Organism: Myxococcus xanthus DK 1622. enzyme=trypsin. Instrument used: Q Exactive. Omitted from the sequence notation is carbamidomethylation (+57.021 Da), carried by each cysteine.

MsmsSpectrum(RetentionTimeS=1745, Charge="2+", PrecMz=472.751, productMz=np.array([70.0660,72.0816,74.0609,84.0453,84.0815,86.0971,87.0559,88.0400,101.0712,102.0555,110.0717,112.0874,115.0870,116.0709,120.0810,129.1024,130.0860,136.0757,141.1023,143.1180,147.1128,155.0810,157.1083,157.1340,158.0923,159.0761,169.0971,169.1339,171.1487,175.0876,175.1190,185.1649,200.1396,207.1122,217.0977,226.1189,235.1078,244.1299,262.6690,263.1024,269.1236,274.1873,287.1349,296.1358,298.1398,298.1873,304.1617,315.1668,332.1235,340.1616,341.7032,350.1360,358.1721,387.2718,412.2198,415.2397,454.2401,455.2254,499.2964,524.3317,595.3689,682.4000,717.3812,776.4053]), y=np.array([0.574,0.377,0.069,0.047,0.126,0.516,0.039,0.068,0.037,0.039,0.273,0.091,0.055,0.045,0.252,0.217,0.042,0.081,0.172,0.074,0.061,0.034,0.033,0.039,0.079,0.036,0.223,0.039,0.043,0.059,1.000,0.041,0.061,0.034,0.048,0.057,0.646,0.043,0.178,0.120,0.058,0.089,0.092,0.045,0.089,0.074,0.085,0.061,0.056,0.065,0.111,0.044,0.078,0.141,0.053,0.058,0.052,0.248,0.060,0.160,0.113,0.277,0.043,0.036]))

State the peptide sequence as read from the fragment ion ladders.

The precursor at m/z 472.751, charge 2+, has a neutral mass of 943.487 Da.

From a start of water plus a proton (19.018), the y ions read from the C-terminal end:
y1 175.1190: +156.1012 = R
y2 274.1873: +99.0683 = V
y3 387.2718: +113.0845 = L/I
y4 524.3317: +137.0599 = H
y5 595.3689: +71.0372 = A
y6 682.4000: +87.0311 = S
From the final y ion to the full peptide (MH+): 262.09 = possibly D + F, or M + M

The b-ion series, read from the N-terminus, with a start of 1.007 (one proton):
b2 263.1024: +262.0951 = possibly D + F, or M + M
b3 350.1360: +87.0336 = S

What the steps support is (262.0951 Da)SAHLVR; they leave the rest open. Any L could be I.

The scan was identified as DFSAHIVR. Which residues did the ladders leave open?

- DF: calculated 262.095, observed 262.0951
Peptide mass: 943.488 Da (calculated).

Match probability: 99%
Interpreted peaks: 72.0816 imm V | 86.0971 imm L/I | 88.0400 a(1)+ | 110.0717 imm H | 112.0874 imm R-NH3 | 120.0810 imm F | 157.1083 y(1)-H2O+ | 158.0923 y(1)-NH3+ | 159.0761 int(SA) | 175.1190 y(1)+ | 235.1078 a(2)+ | 262.6690 y(4)++ | 263.1024 b(2)+ | 274.1873 y(2)+ | 296.1358 int(SAH) | 298.1873 y(5)++ | 332.1235 b(3)-H2O+ | 341.7032 y(6)++ | 350.1360 b(3)+ | 387.2718 y(3)+ | 415.2397 y(7)++ | 524.3317 y(4)+ | 595.3689 y(5)+ | 682.4000 y(6)+